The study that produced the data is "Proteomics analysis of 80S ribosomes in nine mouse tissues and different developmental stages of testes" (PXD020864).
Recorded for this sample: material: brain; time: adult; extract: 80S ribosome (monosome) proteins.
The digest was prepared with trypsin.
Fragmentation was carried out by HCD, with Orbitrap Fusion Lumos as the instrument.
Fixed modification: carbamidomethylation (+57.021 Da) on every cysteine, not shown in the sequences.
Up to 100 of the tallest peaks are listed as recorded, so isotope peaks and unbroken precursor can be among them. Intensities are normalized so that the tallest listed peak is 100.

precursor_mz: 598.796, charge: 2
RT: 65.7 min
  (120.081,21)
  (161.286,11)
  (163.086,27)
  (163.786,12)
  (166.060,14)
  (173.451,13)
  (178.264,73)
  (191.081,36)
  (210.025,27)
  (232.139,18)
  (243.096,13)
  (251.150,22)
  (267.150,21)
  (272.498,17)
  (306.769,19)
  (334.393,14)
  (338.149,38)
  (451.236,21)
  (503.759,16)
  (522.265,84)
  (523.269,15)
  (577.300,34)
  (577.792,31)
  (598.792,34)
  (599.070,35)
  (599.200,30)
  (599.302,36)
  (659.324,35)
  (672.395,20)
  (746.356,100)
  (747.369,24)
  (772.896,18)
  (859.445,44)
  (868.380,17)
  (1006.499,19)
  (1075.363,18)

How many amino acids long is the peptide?
Length: 9 residues.

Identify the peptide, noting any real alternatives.
(+43.01)-FFLSHPSYR 90%

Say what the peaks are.
522.265: y4
659.324: y5
746.356: y6
859.445: y7
1006.499: y8
503.759: y8^2+
191.081: b1
338.149: b2
451.236: b3
163.086: a1
598.792: precursor^2+
120.081: imm(F)
523.269: y4 13C

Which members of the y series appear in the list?
y4, y5, y6, y7 and y8.